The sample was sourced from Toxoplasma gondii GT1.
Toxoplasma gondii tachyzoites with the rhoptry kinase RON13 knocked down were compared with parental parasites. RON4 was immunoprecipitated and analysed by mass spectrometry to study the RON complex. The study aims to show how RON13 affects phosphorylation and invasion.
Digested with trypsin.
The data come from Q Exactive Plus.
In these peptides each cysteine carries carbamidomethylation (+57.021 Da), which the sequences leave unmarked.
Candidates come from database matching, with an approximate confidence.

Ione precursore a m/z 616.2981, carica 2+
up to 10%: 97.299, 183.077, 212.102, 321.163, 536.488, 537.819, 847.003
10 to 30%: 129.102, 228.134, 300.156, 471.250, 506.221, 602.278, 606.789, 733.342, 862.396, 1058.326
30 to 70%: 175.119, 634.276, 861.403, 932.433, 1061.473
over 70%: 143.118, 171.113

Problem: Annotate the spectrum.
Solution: 175.119 y1 | 506.221 y4 | 634.276 y5 | 733.342 y6 | 861.403 y8 | 932.433 y9 | 1061.473 y10 | 171.113 b2 | 300.156 b3 | 143.118 a2 | 228.134 int(VQ)

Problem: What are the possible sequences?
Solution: AVEAGAVQSEDR [0.99]

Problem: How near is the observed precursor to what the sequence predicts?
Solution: The computed m/z is 616.2993; the error is therefore -1.9 ppm.

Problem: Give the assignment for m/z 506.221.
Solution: The peak at m/z 506.221 is the ion y4, which here means the last 4 residues (SEDR), charge 1+.

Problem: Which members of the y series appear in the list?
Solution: y1, y4, y5, y6, y8, y9 and y10.

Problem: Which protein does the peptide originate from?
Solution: Uncharacterized protein (TGGT1_212960A, S7UPE1), residues 9 to 20.